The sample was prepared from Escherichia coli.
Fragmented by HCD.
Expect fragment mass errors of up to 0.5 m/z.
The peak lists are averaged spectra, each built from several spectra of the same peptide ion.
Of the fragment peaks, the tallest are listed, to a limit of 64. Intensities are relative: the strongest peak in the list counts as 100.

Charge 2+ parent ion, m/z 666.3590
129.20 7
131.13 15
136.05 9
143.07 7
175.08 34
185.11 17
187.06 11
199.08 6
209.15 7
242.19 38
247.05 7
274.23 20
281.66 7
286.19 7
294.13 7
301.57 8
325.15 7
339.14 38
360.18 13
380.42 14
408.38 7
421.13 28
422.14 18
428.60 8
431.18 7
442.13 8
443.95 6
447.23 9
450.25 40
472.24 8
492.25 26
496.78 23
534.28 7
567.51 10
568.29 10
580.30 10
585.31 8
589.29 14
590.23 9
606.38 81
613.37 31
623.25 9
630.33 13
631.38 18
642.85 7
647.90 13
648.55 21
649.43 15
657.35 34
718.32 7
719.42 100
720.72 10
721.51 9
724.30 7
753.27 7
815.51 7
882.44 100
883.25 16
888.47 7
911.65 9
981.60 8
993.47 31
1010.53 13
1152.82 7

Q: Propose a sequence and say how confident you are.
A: Q[Gln->pyro-Glu]PLQYLNAFVR
Posterior probability: 0.99
Other contenders: none found

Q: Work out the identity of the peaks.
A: y6 (719.42); y7 (882.44); y5 (606.38); b4 (450.25); y1 (175.08); precursor-H2O^2 (657.35); b5 (613.37); y3 (421.13); y4 (492.25); y2 (274.23); y7 M+1 (883.25); y5-NH3 (589.29); y6^2 (360.18); y8 (1010.53); imm Y (136.05); a5 (585.31); a3 (294.13); b2 (209.15)

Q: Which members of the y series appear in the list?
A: y1, y2, y3, y4, y5, y6, y7 and y8.